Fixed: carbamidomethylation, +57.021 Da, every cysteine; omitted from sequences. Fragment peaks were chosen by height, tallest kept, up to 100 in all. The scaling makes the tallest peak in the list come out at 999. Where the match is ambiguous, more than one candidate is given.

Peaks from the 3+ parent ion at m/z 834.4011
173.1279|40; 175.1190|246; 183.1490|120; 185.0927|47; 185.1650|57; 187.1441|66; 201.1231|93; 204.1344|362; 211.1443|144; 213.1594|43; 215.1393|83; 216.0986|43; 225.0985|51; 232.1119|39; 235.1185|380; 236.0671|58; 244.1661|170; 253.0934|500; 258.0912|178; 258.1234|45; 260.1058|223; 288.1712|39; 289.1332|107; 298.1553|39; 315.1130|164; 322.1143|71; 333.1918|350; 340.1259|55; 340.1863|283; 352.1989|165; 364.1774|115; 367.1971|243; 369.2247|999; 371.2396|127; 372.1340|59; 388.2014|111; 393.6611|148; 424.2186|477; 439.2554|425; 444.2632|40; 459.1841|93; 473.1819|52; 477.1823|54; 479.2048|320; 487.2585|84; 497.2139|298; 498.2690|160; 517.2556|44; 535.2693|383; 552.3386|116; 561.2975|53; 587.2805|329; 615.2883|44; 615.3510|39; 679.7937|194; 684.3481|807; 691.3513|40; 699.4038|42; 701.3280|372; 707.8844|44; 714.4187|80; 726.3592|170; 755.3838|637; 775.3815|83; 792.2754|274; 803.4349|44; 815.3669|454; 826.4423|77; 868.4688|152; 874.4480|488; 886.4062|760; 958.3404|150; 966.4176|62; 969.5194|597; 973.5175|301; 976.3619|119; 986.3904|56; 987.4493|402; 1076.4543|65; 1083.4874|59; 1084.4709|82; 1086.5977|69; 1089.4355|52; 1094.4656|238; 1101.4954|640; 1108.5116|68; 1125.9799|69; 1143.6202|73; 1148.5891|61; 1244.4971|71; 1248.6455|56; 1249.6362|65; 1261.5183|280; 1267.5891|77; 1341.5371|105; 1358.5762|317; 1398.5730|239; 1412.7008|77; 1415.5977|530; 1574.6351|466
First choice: VCKFPLEVLGPCNTANNYGYGK, 0.99
Mods: only the fixed ones | Precursor mass error: -2.6 ppm | Intensity explained: 49% | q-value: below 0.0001 | Observed mass: 2500.181 Da
Ion assignments: 886.4062 y8; 1101.4954 y10; 1415.5977 y13; 874.4480 b7; 424.2186 y4; 815.3669 y7; 439.2554 internal PLEV; 987.4493 y9; 535.2693 b4; 701.3280 y6; 204.1344 y2; 587.2805 y5; 1358.5762 y12; 973.5175 b8; 340.1863 internal PLE; 1261.5183 y11; 367.1971 y3; 1398.5730 y13-NH3; 260.1058 b2; 679.7937 y12^2; 258.0912 internal PC; 315.1130 internal GPC; 211.1443 internal PL; 183.1490 internal PL-CO; 552.3386 internal PLEVL; 388.2014 b3; 289.1332 internal CK; 487.2585 b8^2; 1084.4709 y10-NH3; 1143.6202 b10; 1244.4971 y11-NH3; 1086.5977 b9; 372.1340 internal PCN; 1083.4874 y10-H2O; 185.1650 internal VL-CO; 473.1819 internal PCNT; 517.2556 b4-H2O; 216.0986 internal NT; 213.1594 internal VL; 232.1119 a2
Likely interfering peptide: HPFDPPSGMQKPTVEDTSDDSVTLAWEPPR/4 at m/z 834.89, with 175.1190 y1; 235.1185 b2; 369.2247 y3; 497.2139 b4; 498.2690 y4; 684.3481 y5; 755.3838 y6; 868.4688 y7; 966.4176 b9; 969.5194 y8; 1094.4656 b10

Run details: The biological material was derived from Schistosoma mansoni. Experimental condition: material: esophageal fragment; time: adult, 45 days after mouse infection. The peptides result from digestion with trypsin.